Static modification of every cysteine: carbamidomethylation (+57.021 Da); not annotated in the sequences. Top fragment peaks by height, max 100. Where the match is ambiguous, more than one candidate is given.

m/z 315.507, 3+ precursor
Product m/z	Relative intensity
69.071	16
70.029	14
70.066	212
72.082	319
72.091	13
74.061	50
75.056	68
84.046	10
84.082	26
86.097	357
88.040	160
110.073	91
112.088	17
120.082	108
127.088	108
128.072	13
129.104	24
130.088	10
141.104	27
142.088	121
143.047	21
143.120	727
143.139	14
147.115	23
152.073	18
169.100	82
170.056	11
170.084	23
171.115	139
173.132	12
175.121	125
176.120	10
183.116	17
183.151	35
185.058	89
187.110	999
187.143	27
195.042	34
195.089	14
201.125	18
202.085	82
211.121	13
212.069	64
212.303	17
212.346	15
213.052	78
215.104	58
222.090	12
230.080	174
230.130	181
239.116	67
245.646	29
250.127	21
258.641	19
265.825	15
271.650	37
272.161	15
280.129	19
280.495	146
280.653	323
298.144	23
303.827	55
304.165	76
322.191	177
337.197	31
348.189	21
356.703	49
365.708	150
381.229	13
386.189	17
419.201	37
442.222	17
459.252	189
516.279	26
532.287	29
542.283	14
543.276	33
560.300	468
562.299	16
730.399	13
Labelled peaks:
y1	175.121
y2	322.191
y3	459.252
y3^2	230.130
y4	560.300
y4^2	280.653
y5^2	337.197
y6^2	365.708
b2	215.104
y3-NH3	442.222
y4-NH3	543.276
y4-H2O^2	271.650
y6-H2O^2	356.703
a1	88.040
a2	187.110
internal GI-CO	143.120
internal GI	171.115
internal TH-CO	211.121
internal TH	239.116
internal THF	386.189
imm. V	72.082
imm. T	74.061
imm. L/I	86.097
imm. H	110.073
imm. R-NH3	112.088
imm. F	120.082
Call: DVGITHFR
Probability: 99%
Mods: none
Formula: C42H65N13O12
Theoretical neutral mass: 943.4876 Da
Explained intensity: 70%
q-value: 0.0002
Protein: Pre-mRNA-processing-splicing factor 8 (PRPF8, Q6P2Q9)
Stretches of unproven order: D1-V2

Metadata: The material is from Homo sapiens. Conditions of this sample: strain: HK-2; material: cells. The protease used was trypsin. The instrument in this experiment was Q Exactive; ions were fragmented by HCD.